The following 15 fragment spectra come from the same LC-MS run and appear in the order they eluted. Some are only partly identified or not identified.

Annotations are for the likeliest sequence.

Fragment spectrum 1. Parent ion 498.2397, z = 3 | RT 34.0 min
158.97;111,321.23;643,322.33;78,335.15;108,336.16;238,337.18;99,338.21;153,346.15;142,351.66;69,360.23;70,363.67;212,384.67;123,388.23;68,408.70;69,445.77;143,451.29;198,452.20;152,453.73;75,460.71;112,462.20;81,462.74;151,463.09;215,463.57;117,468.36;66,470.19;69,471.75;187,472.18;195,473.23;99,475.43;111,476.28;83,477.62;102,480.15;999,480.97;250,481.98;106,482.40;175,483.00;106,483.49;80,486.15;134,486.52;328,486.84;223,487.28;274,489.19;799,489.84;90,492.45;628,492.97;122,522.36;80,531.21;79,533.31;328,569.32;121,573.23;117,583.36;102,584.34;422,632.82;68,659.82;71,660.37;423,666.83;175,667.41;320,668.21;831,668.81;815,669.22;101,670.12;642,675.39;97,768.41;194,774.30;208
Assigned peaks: 335.15 [y2] | 472.18 [y3] | 573.23 [y4] | 774.30 [y6] | 533.31 [b2] | 360.23 [b3^2] | 460.71 [b5^2] | 659.82 [b8^2] | 492.45 [precursor-H2O^3] | 158.97 [Imm-W]
Candidates: {"(tmtpro)-NNWNSTHC(cam)R": "very strong, 99%"}
PTMs: a TMTpro tag on the N-terminus and carbamidomethylation on C8; Elemental formula: C55[13C]7H94N20[15N]2O19S; Calculated monoisotopic mass: 1491.6962 Da; Backbone bonds with an ion: 6 of 8; Neutral mass: 1491.697 Da

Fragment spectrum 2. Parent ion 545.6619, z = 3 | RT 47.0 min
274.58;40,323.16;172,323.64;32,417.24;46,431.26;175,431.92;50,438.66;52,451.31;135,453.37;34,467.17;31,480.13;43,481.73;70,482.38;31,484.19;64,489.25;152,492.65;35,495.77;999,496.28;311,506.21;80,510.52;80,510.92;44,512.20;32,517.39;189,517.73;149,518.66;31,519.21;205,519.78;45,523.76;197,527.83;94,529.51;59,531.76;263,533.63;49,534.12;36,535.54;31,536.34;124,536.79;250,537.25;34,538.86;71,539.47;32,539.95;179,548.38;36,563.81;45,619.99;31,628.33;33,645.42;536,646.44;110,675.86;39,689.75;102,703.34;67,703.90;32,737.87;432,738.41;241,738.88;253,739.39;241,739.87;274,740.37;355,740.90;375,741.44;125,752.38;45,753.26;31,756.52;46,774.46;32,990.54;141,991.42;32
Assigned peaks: 451.31 [y1] | 548.38 [y2] | 774.46 [y4] | 531.76 [y7^2] | 431.26 [b5^2] | 323.16 [b3^2 or y3^2] | 495.77 [y6^2 or b6^2] | 645.42 [y3 or b3] | 990.54 [y6 or b6] | 539.95 [precursor-H2O^3]
Candidates: {"(tmtpro)-RLASEEPPK(tmtpro)": "strong, 95%"}
PTMs: a TMTpro tag on the N-terminus and a TMTpro tag on K9; Elemental formula: C60[13C]14H125N15[15N]4O21; Calculated monoisotopic mass: 1633.9649 Da; Backbone bonds with an ion: 4 of 8; Protein's organism: Streptomyces formicae; Neutral mass: 1633.964 Da

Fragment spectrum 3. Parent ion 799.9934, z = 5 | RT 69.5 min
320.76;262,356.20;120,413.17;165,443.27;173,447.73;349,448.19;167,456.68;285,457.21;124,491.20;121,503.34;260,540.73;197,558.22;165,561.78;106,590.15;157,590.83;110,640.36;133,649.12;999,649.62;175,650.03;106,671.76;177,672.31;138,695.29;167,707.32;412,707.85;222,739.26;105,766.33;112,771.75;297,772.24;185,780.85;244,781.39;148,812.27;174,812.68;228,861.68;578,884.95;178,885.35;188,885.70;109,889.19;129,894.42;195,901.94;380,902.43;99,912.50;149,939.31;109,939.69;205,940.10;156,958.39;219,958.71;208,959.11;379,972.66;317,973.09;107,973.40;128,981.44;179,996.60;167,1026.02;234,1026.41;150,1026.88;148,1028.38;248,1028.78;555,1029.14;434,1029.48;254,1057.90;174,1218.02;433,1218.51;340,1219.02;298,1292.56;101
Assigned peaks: 443.27 [y4] | 558.22 [y5] | 695.29 [y6] | 766.33 [y7] | 894.42 [y9] | 447.73 [y9^2] | 981.44 [y10] | 491.20 [y10^2] | 540.73 [y11^2] | 1292.56 [y13] | 973.40 [y19^2] | 649.12 [y19^3] | 1218.02 [y23^2] | 812.68 [y23^3] | 861.68 [y24^3] | 885.35 [y25^3] | 939.69 [y26^3] | 958.71 [y27^3] | 1028.78 [y29^3] | 503.34 [b2] | 640.36 [b3] | 320.76 [b3^2] | 356.20 [b4^2] | 413.17 [b5^2] | 912.50 [b6] | 456.68 [b6^2] | 561.78 [b8^2] | 707.32 [b11^2] | 780.85 [b12^2] | 1026.02 [b16^2] | 901.94 [b22^3]
Candidates: {"(tmtpro)-VVHANSPIGYAFPYDDVRPDGQPDVSGAAHDGNPR at M+1": "very strong, 99%"}
PTMs: a TMTpro tag on the N-terminus; Elemental formula: C169[13C]7H261N49[15N]2O56; Calculated monoisotopic mass: 3993.9319 Da; Backbone bonds with an ion: 19 of 34; Protein's organism: Streptomyces formicae; Neutral mass: 3994.931 Da (M+1 peak)

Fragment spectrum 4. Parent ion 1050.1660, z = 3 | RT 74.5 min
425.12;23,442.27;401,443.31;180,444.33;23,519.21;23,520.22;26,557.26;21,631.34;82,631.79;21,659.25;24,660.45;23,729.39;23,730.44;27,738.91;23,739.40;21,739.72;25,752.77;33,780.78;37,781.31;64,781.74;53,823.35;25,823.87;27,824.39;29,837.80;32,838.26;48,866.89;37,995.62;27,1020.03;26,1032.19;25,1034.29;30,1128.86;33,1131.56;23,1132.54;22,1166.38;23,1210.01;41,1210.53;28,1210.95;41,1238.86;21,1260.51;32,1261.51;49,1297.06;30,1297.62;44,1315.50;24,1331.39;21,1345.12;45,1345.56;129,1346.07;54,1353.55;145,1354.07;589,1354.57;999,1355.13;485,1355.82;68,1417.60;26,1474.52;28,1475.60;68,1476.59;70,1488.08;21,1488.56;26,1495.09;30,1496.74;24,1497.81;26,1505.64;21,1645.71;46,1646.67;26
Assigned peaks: 442.27 [y4] | 557.26 [y5] | 729.39 [y7] | 1166.38 [y10] | 519.21 [b2] | 1131.56 [b8] | 1353.55 [b22^2]
Candidates: {"(tmtpro)-VDTSVTSHEGWGLGSYC(cam)NYTADPGIR at M+2": "weak, 60%", "(tmtpro)-VDTSVTSHEGWGLGSYC(cam)N(deam)YTADPGIR at M+1": "very weak, 25%"}
Protein's organism: Streptomyces formicae; Neutral mass: 3147.476 Da (M+2 peak)

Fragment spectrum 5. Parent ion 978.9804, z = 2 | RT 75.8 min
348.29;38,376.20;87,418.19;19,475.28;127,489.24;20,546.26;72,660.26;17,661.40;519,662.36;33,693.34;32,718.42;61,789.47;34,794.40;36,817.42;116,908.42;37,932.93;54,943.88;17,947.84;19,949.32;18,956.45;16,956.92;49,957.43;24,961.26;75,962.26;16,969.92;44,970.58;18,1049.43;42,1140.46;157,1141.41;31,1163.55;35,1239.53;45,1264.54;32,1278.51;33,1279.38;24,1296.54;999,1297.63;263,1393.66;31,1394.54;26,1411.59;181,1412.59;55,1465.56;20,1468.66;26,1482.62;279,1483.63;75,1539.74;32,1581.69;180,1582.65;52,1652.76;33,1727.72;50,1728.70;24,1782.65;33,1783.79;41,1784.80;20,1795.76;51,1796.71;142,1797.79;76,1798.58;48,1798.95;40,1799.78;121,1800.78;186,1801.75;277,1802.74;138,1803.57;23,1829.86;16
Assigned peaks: no assignments
Candidates: none found
Neutral mass: 1955.946 Da

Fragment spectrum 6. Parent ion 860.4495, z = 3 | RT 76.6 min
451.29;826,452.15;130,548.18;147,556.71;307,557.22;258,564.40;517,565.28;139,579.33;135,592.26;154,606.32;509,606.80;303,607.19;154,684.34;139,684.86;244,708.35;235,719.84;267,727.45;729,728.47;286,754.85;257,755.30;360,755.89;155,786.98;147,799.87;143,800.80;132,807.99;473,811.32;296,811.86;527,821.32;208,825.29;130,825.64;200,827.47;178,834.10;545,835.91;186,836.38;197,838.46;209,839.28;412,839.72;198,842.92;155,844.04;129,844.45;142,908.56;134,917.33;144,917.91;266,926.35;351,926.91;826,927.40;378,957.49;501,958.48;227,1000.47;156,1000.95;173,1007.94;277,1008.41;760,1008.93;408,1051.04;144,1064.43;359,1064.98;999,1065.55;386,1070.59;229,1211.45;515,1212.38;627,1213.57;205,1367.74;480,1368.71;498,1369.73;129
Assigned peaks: 451.29 [y1] | 564.40 [y2] | 727.45 [y3] | 957.49 [y5] | 1070.59 [y6] | 1367.74 [y9] | 684.86 [y9^2] | 556.71 [b7^2] | 1211.45 [b8] | 606.32 [b8^2] | 755.30 [b11^2] | 811.86 [b12^2] | 926.91 [b14^2] | 1008.41 [b15^2] | 1064.98 [b16^2] | 838.46 [y4-H2O] | 452.15 [y1 13C] | 565.28 [y2 13C] | 728.47 [y3 13C] | 958.48 [y5 13C] | 1368.71 [y9 13C]
Candidates: {"(tmtpro)-YGEHSSM(ox)VPEALTEYIK(tmtpro) at M+1": "strong, 85%"}
PTMs: a TMTpro tag on the N-terminus, oxidation on M7 and a TMTpro tag on K17; Elemental formula: C103[13C]14H182N22[15N]4O36S; Calculated monoisotopic mass: 2577.3282 Da; Backbone bonds with an ion: 7 of 16; Protein's organism: Streptomyces formicae; Neutral mass: 2578.327 Da (M+1 peak)

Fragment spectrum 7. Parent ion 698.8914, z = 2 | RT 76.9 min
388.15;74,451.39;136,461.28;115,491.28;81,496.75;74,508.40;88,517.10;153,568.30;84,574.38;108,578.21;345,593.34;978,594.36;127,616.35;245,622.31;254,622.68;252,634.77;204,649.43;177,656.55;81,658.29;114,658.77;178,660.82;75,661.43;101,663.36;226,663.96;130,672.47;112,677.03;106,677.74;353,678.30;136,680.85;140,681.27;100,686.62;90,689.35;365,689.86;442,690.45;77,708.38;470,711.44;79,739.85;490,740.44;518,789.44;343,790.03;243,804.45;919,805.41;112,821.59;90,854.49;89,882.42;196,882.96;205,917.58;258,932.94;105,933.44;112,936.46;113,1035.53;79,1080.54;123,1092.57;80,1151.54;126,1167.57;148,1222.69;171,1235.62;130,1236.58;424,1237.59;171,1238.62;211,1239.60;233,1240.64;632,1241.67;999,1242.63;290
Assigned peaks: 593.34 [y5] | 708.38 [y6] | 936.46 [y8] | 1035.53 [y9] | 461.28 [b2] | 574.38 [b3] | 689.35 [b4] | 804.45 [b5] | 917.58 [b6] | 1080.54 [b7] | 1151.54 [b8] | 1222.69 [b9] | 661.43 [a4] | 689.86 [precursor-H2O^2] | 594.36 [y5 13C]
Candidates: {"(tmtpro)-GVLDDLYAAR": "very strong, 99%"}
PTMs: a TMTpro tag on the N-terminus; Elemental formula: C56[13C]7H102N14[15N]2O19; Calculated monoisotopic mass: 1395.7683 Da; Backbone bonds with an ion: 9 of 9; Protein's organism: Streptomyces formicae; Neutral mass: 1395.768 Da

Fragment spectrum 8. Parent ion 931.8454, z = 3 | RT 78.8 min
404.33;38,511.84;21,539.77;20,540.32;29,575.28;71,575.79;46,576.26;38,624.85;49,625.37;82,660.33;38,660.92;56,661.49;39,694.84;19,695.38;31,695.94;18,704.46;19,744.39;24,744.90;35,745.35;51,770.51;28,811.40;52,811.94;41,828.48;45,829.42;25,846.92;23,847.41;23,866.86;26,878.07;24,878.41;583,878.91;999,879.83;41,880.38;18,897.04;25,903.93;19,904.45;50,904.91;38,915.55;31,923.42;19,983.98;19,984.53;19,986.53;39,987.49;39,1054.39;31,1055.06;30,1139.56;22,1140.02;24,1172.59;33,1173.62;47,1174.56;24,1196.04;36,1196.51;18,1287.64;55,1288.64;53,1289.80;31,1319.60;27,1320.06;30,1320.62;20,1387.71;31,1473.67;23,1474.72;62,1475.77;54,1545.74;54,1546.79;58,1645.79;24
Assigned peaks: 828.48 [y8] | 915.55 [y9] | 986.53 [y10] | 1172.59 [y12] | 1287.64 [y13] | 1473.67 [y15] | 404.33 [b1] | 770.51 [b5] | 878.41 [y19-NH3^2] | 829.42 [y8 13C] | 1288.64 [y13 13C]
Candidates: {"(tmtpro)-VPVAVGHGGAVASVDADASAAGIEVLR at M+1": "very strong, 99%"}
PTMs: a TMTpro tag on the N-terminus; Elemental formula: C115[13C]7H203N33[15N]2O39; Calculated monoisotopic mass: 2791.5153 Da; Backbone bonds with an ion: 8 of 26; Protein's organism: Streptomyces formicae; Neutral mass: 2792.514 Da (M+1 peak)

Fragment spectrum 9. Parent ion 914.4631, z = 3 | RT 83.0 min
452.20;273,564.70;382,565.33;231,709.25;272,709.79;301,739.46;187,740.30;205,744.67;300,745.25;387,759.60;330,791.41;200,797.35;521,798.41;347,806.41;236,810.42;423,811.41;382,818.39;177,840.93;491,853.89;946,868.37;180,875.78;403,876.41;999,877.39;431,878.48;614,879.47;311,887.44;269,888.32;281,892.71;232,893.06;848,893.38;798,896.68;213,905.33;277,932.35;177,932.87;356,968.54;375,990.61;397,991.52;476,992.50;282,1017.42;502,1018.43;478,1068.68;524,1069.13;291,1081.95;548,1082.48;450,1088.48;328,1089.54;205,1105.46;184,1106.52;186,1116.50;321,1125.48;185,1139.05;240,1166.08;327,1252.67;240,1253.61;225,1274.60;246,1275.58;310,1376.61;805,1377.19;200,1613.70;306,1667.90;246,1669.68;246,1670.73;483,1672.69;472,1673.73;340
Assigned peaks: 806.41 [y7] | 990.61 [y9] | 1105.46 [y10] | 1252.67 [y11] | 878.48 [b5] | 991.52 [b6] | 564.70 [b7^2] | 709.25 [b10^2] | 745.25 [b11^2] | 818.39 [b12^2] | 876.41 [b13^2] | 932.87 [b14^2] | 1081.95 [b17^2] | 1125.48 [b18^2] | 1274.60 [b21-H2O^2 or a9] | 879.47 [b5 13C] | 992.50 [b6 13C] | 1253.61 [y11 13C]
Candidates: {"(tmtpro)-TTLEEIHSSDAFDLANLSVAM(ox)R at M+1": "very strong, 99%"}
PTMs: a TMTpro tag on the N-terminus and oxidation on M21; Elemental formula: C111[13C]7H191N29[15N]2O41S; Calculated monoisotopic mass: 2739.3710 Da; Backbone bonds with an ion: 11 of 21; Protein's organism: Streptomyces formicae; Neutral mass: 2740.367 Da (M+1 peak)

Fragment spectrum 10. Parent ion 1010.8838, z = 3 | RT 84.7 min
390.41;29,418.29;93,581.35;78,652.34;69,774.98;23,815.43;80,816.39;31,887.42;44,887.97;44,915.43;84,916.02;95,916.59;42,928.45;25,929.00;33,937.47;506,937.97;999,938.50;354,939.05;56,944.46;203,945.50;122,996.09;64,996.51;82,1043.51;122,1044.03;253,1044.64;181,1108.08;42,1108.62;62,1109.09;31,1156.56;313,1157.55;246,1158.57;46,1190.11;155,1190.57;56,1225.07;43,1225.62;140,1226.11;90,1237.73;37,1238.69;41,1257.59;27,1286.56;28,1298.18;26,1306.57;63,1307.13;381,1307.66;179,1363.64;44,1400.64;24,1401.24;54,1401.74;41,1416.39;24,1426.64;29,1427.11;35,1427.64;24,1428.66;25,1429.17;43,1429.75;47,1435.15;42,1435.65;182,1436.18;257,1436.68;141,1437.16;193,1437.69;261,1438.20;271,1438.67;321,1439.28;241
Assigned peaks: 1237.73 [y13] | 937.97 [y20^2] | 1108.08 [y23^2] | 1190.11 [y24^2] | 1225.62 [y25^2] | 1307.13 [y26^2] | 418.29 [b1] | 581.35 [b2] | 652.34 [b3] | 815.43 [b4] | 944.46 [b5] | 1156.56 [b7] | 1257.59 [b8] | 390.41 [a1] | 1043.51 [y22^2 or b17-H2O^2] | 816.39 [b4 13C]
Candidates: {"(tmtpro)-LYAYEPDTPGAGPRPLTPLSAVGGGLR at M+1": "strong, 90%"}
PTMs: a TMTpro tag on the N-terminus; Elemental formula: C131[13C]7H218N34[15N]2O40; Calculated monoisotopic mass: 3028.6307 Da; Backbone bonds with an ion: 8 of 26; Protein's organism: Streptomyces formicae; Neutral mass: 3029.630 Da (M+1 peak)

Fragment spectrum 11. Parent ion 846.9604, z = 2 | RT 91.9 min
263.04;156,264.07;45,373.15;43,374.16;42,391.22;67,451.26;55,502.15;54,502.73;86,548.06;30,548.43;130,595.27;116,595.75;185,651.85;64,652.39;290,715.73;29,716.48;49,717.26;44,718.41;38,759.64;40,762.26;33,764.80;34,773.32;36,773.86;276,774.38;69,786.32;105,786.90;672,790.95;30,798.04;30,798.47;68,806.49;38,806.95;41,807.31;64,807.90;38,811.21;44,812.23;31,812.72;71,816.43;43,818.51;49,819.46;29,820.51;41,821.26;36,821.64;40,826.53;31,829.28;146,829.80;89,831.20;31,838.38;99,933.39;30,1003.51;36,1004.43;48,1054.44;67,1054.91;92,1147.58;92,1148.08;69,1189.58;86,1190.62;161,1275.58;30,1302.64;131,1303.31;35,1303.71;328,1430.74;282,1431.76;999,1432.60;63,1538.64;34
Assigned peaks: 263.04 [y2] | 391.22 [y3] | 1275.58 [y12] | 818.51 [b5] | 1003.51 [b7] | 1189.58 [b9] | 1302.64 [b10] | 1430.74 [b11] | 373.15 [y3-H2O] | 819.46 [b5 13C]
Candidates: {"(tmtpro)-IDAITNAGEIQPF": "strong, 90%"}
PTMs: a TMTpro tag on the N-terminus; Elemental formula: C70[13C]7H122N16[15N]2O24; Calculated monoisotopic mass: 1691.9055 Da; Backbone bonds with an ion: 6 of 12; Protein's organism: Streptomyces formicae; Neutral mass: 1691.906 Da

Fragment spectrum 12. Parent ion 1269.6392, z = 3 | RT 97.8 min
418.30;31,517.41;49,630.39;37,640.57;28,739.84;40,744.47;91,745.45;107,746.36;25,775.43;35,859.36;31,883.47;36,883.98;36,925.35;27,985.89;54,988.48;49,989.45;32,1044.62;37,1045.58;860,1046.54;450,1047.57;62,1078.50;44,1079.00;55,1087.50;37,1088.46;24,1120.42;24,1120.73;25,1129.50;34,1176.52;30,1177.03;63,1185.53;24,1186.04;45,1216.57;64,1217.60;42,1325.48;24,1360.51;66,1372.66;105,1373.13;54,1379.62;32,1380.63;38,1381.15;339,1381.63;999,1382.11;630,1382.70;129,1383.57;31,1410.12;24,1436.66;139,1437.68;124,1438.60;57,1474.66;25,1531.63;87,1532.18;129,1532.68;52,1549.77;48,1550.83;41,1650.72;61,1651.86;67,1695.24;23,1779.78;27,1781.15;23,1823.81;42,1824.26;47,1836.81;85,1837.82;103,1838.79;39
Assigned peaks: 744.47 [y7] | 859.36 [y8] | 988.48 [y9] | 1087.50 [y10] | 1216.57 [y11] | 1379.62 [y12] | 1436.66 [y13] | 1549.77 [y14] | 775.43 [y14^2] | 1650.72 [y15] | 1779.78 [y16] | 1836.81 [y17] | 1381.63 [y25^2] | 1531.63 [y28^2] | 1695.24 [y31^2] | 418.30 [b1] | 517.41 [b2] | 745.45 [b4] | 1079.00 [b17^2] | 1186.04 [b19^2] | 1410.12 [b23^2] | 1474.66 [b24^2] | 1177.03 [b19-H2O^2] | 1372.66 [y25-NH3^2 or y25-H2O^2] | 746.36 [b4 13C] | 989.45 [y9 13C] | 1088.46 [y10 13C] | 1217.60 [y11 13C] | 1437.68 [y13 13C] | 1651.86 [y15 13C] | 1837.82 [y17 13C]
Candidates: {"(tmtpro)-LVIDAN(deam)DPHAQASFWGETLGYEVEDNSALIAR": "weak, 55%", "(tmtpro)-LVIDANDPHAQASFWGETLGYEVEDNSALIAR at M+1": "very weak, 30%", "(tmtpro)-LVIDANDPHAQ(deam)ASFWGETLGYEVEDNSALIAR": "very weak, 5%"}
Protein's organism: Streptomyces formicae; Neutral mass: 3805.896 Da

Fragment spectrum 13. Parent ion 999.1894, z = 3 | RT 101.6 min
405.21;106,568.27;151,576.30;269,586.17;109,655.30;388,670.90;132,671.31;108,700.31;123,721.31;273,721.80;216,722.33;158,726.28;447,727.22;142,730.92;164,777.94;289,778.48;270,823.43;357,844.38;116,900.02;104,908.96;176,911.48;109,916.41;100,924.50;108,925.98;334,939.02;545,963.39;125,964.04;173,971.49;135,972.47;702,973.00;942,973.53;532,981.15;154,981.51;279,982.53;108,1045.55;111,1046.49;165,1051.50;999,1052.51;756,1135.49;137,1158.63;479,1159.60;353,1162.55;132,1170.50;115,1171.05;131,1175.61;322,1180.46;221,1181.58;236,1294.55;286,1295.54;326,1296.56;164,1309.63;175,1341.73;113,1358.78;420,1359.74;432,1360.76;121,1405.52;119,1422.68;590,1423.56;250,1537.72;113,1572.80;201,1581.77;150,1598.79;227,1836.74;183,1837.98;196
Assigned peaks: 405.21 [y3] | 568.27 [y4] | 655.30 [y5] | 726.28 [y6] | 1051.50 [y9] | 1180.46 [y10] | 1294.55 [y11] | 1422.68 [y12] | 1836.74 [y16] | 1175.61 [y21^2] | 1046.49 [b7] | 1359.74 [b10] | 730.92 [b11^2] | 908.96 [b14^2] | 973.00 [b15^2] | 1135.49 [b18^2] | 1171.05 [b19^2] | 1162.55 [y10-H2O] | 1341.73 [b10-H2O] | 778.48 [b12-H2O^2] | 964.04 [b15-H2O^2] | 727.22 [y6 13C] | 1052.51 [y9 13C] | 1423.56 [y12 13C]
Candidates: {"(tmtpro)-LLN(deam)GLDDISITLQNEPDIASYETR": "moderate, 80%", "(tmtpro)-LLNGLDDISITLQNEPDIASYETR at M+1": "very weak, 15%"}
Protein's organism: Streptomyces formicae; Neutral mass: 2994.546 Da

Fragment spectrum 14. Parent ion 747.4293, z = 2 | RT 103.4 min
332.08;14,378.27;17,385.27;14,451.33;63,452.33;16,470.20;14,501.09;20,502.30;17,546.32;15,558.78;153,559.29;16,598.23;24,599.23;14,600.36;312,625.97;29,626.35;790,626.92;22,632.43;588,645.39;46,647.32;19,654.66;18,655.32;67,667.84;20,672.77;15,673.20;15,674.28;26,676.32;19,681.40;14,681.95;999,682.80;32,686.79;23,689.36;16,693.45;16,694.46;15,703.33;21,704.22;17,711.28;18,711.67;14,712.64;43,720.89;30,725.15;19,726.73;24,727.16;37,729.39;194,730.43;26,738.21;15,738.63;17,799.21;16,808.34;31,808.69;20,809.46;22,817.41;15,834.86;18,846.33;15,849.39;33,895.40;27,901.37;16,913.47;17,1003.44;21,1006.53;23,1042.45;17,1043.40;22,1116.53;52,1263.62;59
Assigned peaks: 849.39 [y8] | 645.39 [b3] | 1003.44 [b7] | 1116.53 [b8] | 1263.62 [b9] | 1043.40 [y10-H2O] | 674.28 [a4]
Candidates: {"(tmtpro)-QLVGDGELFVL": "strong, 90%"}
PTMs: a TMTpro tag on the N-terminus; Elemental formula: C63[13C]7H113N13[15N]2O20; Calculated monoisotopic mass: 1492.8462 Da; Backbone bonds with an ion: 4 of 10; Protein's organism: Streptomyces formicae; Neutral mass: 1492.844 Da

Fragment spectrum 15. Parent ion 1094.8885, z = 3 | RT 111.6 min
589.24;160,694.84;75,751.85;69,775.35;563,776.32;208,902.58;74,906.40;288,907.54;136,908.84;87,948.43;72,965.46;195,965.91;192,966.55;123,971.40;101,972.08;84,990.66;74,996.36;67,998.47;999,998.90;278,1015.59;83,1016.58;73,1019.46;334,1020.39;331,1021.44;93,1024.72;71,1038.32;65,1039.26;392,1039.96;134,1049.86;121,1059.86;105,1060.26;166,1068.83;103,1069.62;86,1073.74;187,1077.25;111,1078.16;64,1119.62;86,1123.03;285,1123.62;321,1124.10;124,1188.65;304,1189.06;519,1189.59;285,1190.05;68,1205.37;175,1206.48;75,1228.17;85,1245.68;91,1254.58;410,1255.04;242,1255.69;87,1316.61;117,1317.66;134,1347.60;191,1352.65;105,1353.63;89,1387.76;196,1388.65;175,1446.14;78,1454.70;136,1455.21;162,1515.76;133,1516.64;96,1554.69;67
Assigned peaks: 589.24 [y5] | 775.35 [y7] | 906.40 [y8] | 1019.46 [y9] | 1352.65 [y12] | 948.43 [y17^2] | 902.58 [b6] | 1015.59 [b7] | 1245.68 [b9] | 1316.61 [b10] | 1387.76 [b11] | 1515.76 [b12] | 908.84 [b15^2] | 965.46 [b16^2] | 1039.26 [b17^2] | 1189.06 [b20^2] | 1254.58 [b21^2] | 1454.70 [b25^2] | 1073.74 [b18-H2O^2] | 1123.03 [b19-H2O^2] | 776.32 [y7 13C] | 907.54 [y8 13C] | 1353.63 [y12 13C] | 1388.65 [b11 13C] | 1516.64 [b12 13C]
Candidates: {"(tmtpro)-VLGQVTLDDAAQADDLFSVLMGEDVEAR at M+1": "strong, 85%"}
PTMs: a TMTpro tag on the N-terminus; Elemental formula: C135[13C]7H230N34[15N]2O50S; Calculated monoisotopic mass: 3280.6458 Da; Backbone bonds with an ion: 14 of 27; Protein's organism: Streptomyces formicae; Neutral mass: 3281.644 Da (M+1 peak)

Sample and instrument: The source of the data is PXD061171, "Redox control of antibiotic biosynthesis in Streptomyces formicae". Organism of origin: Streptomyces formicae. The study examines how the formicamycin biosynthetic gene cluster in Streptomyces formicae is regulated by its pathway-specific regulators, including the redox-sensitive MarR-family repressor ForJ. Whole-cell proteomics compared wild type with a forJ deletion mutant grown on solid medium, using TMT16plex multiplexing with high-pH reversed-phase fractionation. The enzyme used for digestion was trypsin. Instrument: Orbitrap Eclipse, CID. Low-resolution MS/MS; allow 0.5 m/z on fragment masses.